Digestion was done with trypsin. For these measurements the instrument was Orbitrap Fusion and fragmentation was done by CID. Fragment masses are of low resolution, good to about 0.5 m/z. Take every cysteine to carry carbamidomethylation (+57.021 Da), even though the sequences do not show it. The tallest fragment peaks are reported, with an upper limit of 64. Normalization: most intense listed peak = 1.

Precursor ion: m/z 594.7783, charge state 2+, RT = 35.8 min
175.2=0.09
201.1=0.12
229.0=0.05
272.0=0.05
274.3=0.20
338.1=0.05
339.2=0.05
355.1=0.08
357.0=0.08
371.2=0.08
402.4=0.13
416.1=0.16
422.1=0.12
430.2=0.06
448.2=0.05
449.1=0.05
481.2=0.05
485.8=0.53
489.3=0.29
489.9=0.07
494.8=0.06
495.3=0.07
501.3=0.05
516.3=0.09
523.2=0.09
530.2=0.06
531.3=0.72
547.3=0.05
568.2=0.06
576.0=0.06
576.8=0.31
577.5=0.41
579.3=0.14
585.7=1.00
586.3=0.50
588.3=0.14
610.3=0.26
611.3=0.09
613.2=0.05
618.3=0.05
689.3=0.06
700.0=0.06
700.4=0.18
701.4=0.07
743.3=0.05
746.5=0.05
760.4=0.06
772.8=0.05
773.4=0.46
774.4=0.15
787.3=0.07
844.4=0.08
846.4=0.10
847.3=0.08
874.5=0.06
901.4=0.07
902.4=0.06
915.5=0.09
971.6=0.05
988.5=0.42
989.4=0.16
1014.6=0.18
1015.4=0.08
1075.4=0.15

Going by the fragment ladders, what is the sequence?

The precursor, m/z 594.7783 with charge state 2+, has neutral mass 1187.542 Da.

y ladder as read from the C-terminus, with water plus a proton (19.018) as the base:
y ion 422.1: +403.1 = residues left unassigned
y ion 523.2: +101.1 = T
y ion 610.3: +87.1 = S
y ion 773.4: +163.1 = Y
y ion 844.4: +71.0 = A
y ion 901.4: +57.0 = G
y ion 988.5: +87.1 = S
y ion 1075.4: +86.9 = S
Intact peptide (MH+) less the final y ion: 113.1 = L/I

For the b series, read from the N-terminus and start from a proton (1.007):
b2 201.1: +200.1 = tentatively A + E, or L/I + S, or T + V, order unknown
b ion 416.1: +215.0 = tentatively K/Q + S, or N + T, order unknown
b ion 579.3: +163.2 = Y

Putting the steps together: LSSGAYST{403.1}. This is not a full sequence. L is written for L/I.

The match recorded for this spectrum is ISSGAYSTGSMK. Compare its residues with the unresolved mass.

GSMK weighs 403.189, for the gap of 403.1.
Total: 1187.549 Da calculated, 1187.542 Da from the precursor.

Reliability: almost certain, 99%
What each peak is: 201.1 = b2; 416.1 = b5; 422.1 = y4; 485.8 = y10-18^2+; 494.8 = y10^2+; 523.2 = y5; 579.3 = b6; 585.7 = precursor-18^2+; 610.3 = y6; 611.3 = y6 M+1; 773.4 = y7; 774.4 = y7 M+1; 844.4 = y8; 901.4 = y9; 988.5 = y10; 989.4 = y10 M+1; 1075.4 = y11